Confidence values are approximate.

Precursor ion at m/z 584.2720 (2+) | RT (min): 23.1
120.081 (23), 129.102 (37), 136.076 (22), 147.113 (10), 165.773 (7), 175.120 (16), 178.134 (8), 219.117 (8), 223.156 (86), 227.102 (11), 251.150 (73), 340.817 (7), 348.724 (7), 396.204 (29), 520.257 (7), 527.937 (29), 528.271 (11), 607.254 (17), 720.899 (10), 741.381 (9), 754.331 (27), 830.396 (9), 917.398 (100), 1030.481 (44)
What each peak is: 175.120: y1; 607.254: y6; 754.331: y7; 917.398: y8; 1030.481: y9; 251.150: b2; 396.204: b3-H2O; 223.156: a2; 120.081: imm. F; 136.076: imm. Y
Candidates: {"HLYFGGC[Carbamidomethyl]GTR": "99%"}
Mods: carbamidomethylation on C7
Elemental formula: C51H74N16O14S
Theoretical neutral mass: 1166.5291 Da
Precursor error: +0.3 ppm
Share of listed intensity explained: 72%
Bonds covered: 5 of 9
Order not shown by the fragments: G5-T9

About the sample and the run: Proteins were subjected to digestion with trypsin. Instrument | Q Exactive HF.